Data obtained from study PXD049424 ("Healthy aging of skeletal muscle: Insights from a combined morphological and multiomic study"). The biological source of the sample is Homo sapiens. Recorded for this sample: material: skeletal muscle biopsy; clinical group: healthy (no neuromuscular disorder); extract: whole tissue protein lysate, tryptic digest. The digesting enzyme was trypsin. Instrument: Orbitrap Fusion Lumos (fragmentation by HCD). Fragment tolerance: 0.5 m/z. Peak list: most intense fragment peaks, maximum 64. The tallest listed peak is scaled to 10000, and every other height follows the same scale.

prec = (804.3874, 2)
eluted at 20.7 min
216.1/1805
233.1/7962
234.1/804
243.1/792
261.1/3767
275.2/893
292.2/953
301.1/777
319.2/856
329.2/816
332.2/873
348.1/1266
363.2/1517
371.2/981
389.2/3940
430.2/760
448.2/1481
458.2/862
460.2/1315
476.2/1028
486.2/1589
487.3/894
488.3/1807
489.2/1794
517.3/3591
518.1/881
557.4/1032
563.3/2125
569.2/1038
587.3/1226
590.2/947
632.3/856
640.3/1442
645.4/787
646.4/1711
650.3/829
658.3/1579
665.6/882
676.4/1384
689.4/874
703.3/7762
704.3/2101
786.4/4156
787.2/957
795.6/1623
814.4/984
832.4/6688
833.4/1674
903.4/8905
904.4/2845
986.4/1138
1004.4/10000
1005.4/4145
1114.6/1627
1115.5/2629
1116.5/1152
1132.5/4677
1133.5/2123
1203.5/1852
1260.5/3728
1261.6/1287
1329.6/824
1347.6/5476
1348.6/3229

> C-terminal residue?
K (lysine).

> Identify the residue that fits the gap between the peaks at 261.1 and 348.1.
The gap is 87.0, which matches serine (S), residue mass 87.0.

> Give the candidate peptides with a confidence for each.
  LFSGAQTAEGEGAGGGAK (0.99)

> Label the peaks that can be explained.
a2 at 233.1 | b2-H2O at 243.1 | b2 at 261.1 | y3 at 275.2 | y4 at 332.2 | b3 at 348.1 | y5-H2O at 371.2 | y5 at 389.2 | a5 at 448.2 | b5-H2O at 458.2 | y6 at 460.2 | b5 at 476.2 | y7 at 517.3 | y7 isotope at 518.1 | b6-NH3 at 587.3 | y8 at 646.4 | y9 at 703.3 | y9 isotope at 704.3 | precursor-H2O^2 at 795.6 | y10 at 832.4 | y10 isotope at 833.4 | y11 at 903.4 | y11 isotope at 904.4 | y12-H2O at 986.4 | y12 at 1004.4 | y12 isotope at 1005.4 | y13-NH3 at 1115.5 | y13-NH3 isotope at 1116.5 | y13 at 1132.5 | y13 isotope at 1133.5 | y14 at 1203.5 | y15 at 1260.5 | y15 isotope at 1261.6 | y16-H2O at 1329.6 | y16 at 1347.6 | y16 isotope at 1348.6

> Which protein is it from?
Myosin-2 (MYH2, Q9UKX2), residues 623 to 640.

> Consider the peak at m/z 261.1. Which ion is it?
It is b2 at m/z 261.1: the first 2 residues (LF), charge 1+.

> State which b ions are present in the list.
b2, b3 and b5.

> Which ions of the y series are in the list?
y3, y4, y5, y6, y7, y8, y9, y10, y11, y12, y13, y14, y15 and y16.